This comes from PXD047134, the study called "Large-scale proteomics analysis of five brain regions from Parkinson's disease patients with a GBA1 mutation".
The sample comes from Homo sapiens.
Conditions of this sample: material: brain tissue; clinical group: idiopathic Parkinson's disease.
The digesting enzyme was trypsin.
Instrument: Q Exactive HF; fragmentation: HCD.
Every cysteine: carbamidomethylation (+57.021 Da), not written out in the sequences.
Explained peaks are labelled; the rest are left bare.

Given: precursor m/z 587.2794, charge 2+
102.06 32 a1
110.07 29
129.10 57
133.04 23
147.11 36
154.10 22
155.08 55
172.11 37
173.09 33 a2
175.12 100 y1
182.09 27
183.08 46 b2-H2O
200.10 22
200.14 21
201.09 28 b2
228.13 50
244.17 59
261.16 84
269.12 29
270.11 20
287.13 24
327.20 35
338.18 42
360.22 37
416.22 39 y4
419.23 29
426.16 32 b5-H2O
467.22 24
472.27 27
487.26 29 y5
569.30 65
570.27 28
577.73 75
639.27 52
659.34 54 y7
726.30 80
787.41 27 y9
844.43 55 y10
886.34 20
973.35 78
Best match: EAEGGAATAGPSR (99%)
Formula: C46H76N16O20 | Theoretical neutral mass: 1172.5422 Da | Bonds covered: 7 of 12 | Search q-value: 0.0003 | Protein's organism: Homo sapiens
Another precursor seems to contribute: QASCSGDEYR/2 at m/z 586.74, with b2 = 200.10; b3 = 287.13; y2 = 338.18; y3 = 467.22; y5 = 639.27; y6 = 726.30; y7 = 886.34